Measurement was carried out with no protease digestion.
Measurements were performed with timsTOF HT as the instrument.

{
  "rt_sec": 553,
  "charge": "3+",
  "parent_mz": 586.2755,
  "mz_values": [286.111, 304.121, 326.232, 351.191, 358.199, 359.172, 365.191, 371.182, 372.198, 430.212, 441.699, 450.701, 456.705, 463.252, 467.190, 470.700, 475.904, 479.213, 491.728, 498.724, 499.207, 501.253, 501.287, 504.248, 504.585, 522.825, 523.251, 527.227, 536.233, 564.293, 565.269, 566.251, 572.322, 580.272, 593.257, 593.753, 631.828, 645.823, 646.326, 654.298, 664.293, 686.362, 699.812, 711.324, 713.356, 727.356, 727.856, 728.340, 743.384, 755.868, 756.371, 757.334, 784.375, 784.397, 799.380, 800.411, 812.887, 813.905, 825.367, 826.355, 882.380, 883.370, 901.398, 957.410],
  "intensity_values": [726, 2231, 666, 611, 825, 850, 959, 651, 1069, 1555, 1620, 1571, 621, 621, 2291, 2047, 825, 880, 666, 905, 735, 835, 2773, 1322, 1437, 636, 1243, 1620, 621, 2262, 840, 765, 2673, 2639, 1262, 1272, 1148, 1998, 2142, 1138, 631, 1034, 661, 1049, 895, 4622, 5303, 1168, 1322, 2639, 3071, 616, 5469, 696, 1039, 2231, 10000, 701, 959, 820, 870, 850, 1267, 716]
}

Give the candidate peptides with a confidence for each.
#1 VKMAAAGGGGGGGRYYGGGN 99%

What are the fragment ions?
304.12,y4
372.20,b9²⁺
450.70,y9²⁺
467.19,y5
470.70,y10-NH3²⁺
479.21,y10²⁺
499.21,y11-NH3²⁺
501.29,b5
536.23,y12²⁺
564.29,b14²⁺
572.32,b6
580.27,precursor-H2O³⁺
593.26,y14²⁺
593.75,y14²⁺ M+1
645.82,b15²⁺
646.33,b15²⁺ M+1
664.29,y16²⁺
686.36,b8
699.81,y17²⁺
727.36,b16²⁺
727.86,b16²⁺ M+1
743.38,b9
755.87,b17²⁺
756.37,b17²⁺ M+1
784.38,b18²⁺
800.41,b10
812.89,b19²⁺
826.36,y8-NH3
883.37,y9-NH3
957.41,y10

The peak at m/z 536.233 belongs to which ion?
The ion observed at m/z 536.233 is y12²⁺. It represents the last 12 residues (GGGGGRYYGGGN), charge 2+.

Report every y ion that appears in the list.
y4, y5, y9, y10, y12, y14, y16 and y17.